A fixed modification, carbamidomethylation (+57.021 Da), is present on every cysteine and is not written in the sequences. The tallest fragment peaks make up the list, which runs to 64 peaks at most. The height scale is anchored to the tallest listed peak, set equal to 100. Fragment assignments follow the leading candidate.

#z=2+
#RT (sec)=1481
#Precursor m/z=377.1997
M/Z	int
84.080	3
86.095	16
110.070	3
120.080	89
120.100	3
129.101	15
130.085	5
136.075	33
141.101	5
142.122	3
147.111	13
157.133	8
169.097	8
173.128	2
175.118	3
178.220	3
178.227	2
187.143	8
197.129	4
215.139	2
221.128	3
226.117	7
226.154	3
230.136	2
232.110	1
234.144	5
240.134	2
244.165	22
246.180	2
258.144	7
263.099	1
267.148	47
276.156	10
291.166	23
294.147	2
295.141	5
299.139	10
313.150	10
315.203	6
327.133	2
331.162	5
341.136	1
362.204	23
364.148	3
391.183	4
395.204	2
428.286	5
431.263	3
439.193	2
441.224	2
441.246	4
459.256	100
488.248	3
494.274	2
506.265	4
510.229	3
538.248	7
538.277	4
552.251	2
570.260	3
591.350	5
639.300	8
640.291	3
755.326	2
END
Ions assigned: {"y1 +K": 147.11, "y2 +S": 234.14, "y3 +G": 291.17, "y4 +A": 362.20, "y5 +P": 459.26, "b2 +FF": 295.14, "y1-H2O": 129.10, "y1-NH3": 130.09, "y5-H2O": 441.25, "y5-H2O^2": 221.13, "a2": 267.15, "internal-PA-CO": 141.10, "internal-PA": 169.10, "internal-PAG": 226.12, "internal-PAGS": 313.15, "K-NH3 immonium": 84.08, "F immonium": 120.08}
Possible sequences:
* FFPAGSK, 0.99
Mods: none
Molecular formula: C37H52N8O9
Calculated mass: 752.3857 Da
Precursor mass error: -1.2 ppm
Explained intensity: 61%
Taxon: Drosophila melanogaster
Precursor neutral mass: 752.385 Da
Order not fixed by the main ion series: none

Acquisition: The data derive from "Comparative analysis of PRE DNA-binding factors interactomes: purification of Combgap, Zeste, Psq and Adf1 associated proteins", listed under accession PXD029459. The sample is from Drosophila melanogaster. Conditions of this sample: strain: S2 cells; material: nuclear extract; extract: immunoprecipitation eluate. Proteolysis was carried out with trypsin. The instrument in this experiment was Orbitrap Fusion Lumos.